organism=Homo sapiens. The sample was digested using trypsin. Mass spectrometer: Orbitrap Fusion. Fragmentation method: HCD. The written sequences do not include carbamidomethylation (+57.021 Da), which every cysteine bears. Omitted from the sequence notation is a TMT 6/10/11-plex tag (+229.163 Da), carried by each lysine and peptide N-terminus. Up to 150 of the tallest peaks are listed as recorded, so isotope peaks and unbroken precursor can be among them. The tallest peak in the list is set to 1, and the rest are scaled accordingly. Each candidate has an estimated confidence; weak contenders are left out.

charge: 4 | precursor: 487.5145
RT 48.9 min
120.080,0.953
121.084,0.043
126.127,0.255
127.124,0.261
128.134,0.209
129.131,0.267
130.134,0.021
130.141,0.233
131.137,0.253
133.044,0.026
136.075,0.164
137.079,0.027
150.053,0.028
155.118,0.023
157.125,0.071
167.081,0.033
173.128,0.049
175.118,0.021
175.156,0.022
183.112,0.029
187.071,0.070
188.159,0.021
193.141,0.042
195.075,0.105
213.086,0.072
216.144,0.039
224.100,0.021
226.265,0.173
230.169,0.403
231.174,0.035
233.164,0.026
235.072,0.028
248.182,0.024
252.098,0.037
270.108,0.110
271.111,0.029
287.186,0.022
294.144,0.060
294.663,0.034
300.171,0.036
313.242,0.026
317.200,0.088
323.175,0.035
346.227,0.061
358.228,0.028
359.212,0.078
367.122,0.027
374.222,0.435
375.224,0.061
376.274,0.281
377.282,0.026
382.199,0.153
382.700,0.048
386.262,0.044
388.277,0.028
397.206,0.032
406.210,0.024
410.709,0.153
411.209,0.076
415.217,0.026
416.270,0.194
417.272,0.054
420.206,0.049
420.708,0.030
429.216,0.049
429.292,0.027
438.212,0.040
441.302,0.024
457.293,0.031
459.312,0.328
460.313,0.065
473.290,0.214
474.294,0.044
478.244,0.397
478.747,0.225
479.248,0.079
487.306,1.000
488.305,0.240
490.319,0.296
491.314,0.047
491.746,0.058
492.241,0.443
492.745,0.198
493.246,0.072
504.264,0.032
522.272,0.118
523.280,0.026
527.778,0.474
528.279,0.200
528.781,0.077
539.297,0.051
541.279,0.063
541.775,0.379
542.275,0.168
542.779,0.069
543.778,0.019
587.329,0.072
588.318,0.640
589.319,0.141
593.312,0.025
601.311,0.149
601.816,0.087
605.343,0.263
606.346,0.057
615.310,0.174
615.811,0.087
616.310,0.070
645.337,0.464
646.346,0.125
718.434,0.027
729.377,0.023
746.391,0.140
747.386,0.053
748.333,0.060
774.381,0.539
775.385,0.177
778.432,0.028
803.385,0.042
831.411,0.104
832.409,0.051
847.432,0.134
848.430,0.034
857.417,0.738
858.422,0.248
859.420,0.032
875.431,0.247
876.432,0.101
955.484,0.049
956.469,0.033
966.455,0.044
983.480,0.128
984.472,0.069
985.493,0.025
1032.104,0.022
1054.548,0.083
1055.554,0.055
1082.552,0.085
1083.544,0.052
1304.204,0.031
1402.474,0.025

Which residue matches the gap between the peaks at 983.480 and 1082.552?
That is a gap of 99.072, so it matches valine (V) (residue mass 99.068).

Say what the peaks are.
y1 +K 376.274, y2 +N 490.319, y3 +D 605.343, y4 +L 718.434, b4^2 382.199, b5^2 +G 410.709, b6 +Y 983.480, b6^2 492.241, b7 +V 1082.552, b7^2 541.775, b8^2 +F 615.310, y2-NH3 473.290, y3-H2O 587.329, y3-NH3 588.318, y3-NH3^2 294.663, b5-NH3 803.385, b6-NH3 966.455, a1 317.200, a6 955.484, a7 1054.548, immonium F 120.080, immonium Y 136.075, tag ion 230.169, reporter ion 126.127, reporter ion 127.124, reporter ion 128.134, reporter ion 129.131, reporter ion 130.134, reporter ion 130.141, reporter ion 131.137, immonium F 13C 121.084, immonium Y 13C 137.079, tag ion 13C 231.174, b4^2 13C 382.700, b5^2 13C 411.209, y2-NH3 13C 474.294, b6^2 13C 492.745, b6^2 13C2 493.246, b7^2 13C 542.275, b7^2 13C2 542.779, y3-NH3 13C 589.319, y3 13C 606.346, b8^2 13C 615.811, b8^2 13C2 616.310, a7 13C 1055.554

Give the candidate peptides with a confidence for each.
{"DRFDGYVFLDNK": "confident"}